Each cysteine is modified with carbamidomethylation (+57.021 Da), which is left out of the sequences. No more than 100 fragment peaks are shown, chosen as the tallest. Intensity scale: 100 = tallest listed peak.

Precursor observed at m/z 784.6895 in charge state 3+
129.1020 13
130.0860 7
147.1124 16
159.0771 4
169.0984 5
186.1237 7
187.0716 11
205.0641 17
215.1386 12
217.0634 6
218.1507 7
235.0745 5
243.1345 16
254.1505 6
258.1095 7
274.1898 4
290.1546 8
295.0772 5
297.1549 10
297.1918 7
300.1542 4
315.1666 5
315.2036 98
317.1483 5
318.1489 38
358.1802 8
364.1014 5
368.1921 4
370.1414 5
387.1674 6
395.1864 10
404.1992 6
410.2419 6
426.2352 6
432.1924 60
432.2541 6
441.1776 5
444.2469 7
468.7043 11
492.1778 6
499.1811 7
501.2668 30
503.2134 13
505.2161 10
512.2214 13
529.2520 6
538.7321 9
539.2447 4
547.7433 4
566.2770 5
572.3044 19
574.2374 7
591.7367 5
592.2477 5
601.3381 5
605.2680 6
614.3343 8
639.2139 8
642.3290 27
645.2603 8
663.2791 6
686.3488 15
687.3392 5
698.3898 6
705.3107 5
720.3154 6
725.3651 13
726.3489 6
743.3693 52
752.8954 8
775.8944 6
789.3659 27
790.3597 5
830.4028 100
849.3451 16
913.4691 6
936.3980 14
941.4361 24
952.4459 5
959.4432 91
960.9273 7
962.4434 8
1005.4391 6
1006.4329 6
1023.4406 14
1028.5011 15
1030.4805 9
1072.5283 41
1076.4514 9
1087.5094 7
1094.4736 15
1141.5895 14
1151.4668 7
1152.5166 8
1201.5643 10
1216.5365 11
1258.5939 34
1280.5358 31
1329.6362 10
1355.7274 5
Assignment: M[Oxidation]GINPIMM[Dioxidation]SAGELESGNAGEPAK (65%) or M[Oxidation]GINPIM[Dioxidation]MSAGELESGNAGEPAK (25%)
The peaks do not settle the modification site.
Neutral mass: 2351.047 Da
Assignments (top candidate): 129.1020 [y1-H2O], 130.0860 [y1-NH3], 147.1124 [y1], 159.0771 [int SA], 169.0984 [int PA], 187.0716 [int GE], 205.0641 [b2], 215.1386 [int EL-CO], 218.1507 [y2], 243.1345 [int EL], 254.1505 [b3-CH4SO], 258.1095 [int AGE], 290.1546 [a3], 295.0772 [int MM[Dioxidation]], 297.1918 [y3-H2O], 300.1542 [int GEL], 315.2036 [y3], 318.1489 [b3], 368.1921 [b4-CH4SO], 404.1992 [a4], 426.2352 [y4-H2O], 432.1924 [b4], 444.2469 [y4], 501.2668 [y5], 505.2161 [int PIMM[Dioxidation]], 512.2214 [b5-NH3], 572.3044 [y6], 592.2477 [int PIMM[Dioxidation]S], 614.3343 [a6], 642.3290 [b6], 686.3488 [y7], 725.3651 [y8-H2O], 726.3489 [y8-NH3], 743.3693 [y8], 790.3597 [y16(2+)], 830.4028 [y9], 936.3980 [b8], 941.4361 [y10-H2O], 959.4432 [y10], 1023.4406 [b9], 1072.5283 [y11], 1076.4514 [b10-H2O], 1094.4736 [b10], 1201.5643 [y12], 1216.5365 [b12-CH4SO], 1258.5939 [y13], 1280.5358 [b12], 1329.6362 [y14]

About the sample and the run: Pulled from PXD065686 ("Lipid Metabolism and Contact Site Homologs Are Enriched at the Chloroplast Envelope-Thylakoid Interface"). Sample from Lathyrus oleraceus. The study asks how lipids move from the chloroplast envelope to the thylakoid membrane, testing for direct membrane contacts. Pea chloroplast membranes were split into inner envelope and thylakoid fractions and then separated on continuous sucrose gradients. Serial gradient fractions were profiled by proteomics to find proteins enriched in an intermediate-density membrane population. Recorded for this sample: material: chloroplast membrane fraction; extract: sucrose gradient membrane fraction, in-gel tryptic digest. Digested with trypsin. Instrument = Orbitrap Eclipse.